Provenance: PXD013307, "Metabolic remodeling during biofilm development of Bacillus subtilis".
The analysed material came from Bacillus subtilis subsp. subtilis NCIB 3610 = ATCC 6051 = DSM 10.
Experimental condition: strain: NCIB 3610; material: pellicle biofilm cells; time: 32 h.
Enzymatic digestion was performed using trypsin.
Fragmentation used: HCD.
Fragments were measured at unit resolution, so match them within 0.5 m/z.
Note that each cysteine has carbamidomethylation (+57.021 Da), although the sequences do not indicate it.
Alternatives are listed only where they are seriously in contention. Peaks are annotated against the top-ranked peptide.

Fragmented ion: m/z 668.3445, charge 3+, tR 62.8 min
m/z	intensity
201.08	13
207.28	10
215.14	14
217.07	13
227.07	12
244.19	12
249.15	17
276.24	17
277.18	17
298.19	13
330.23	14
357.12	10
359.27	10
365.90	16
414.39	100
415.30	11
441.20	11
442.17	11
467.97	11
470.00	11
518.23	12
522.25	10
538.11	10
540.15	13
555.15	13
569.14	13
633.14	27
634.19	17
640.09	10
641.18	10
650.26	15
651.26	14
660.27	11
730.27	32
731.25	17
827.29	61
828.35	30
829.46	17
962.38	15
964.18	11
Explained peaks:
ion	m/z
y2	276.24
y4	518.23
y6	730.27
y6^2	365.90
y7	827.29
y7^2	414.39
b2	277.18
b8	962.38
b9^2	538.11
a2	249.15
y5 or b5	633.14
y6 M+1	731.25
y7 M+1	828.35
Putative peptide: FEWGLITDITPPDLETR
ID confidence: good
Chemical formula: C92H139N21O29 | Calculated monoisotopic mass: 2002.0048 Da | Explained intensity: 53% | Bond coverage: 7 of 16 | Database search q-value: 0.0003 | Organism: Bacillus subtilis | Neutral mass: 2002.012 Da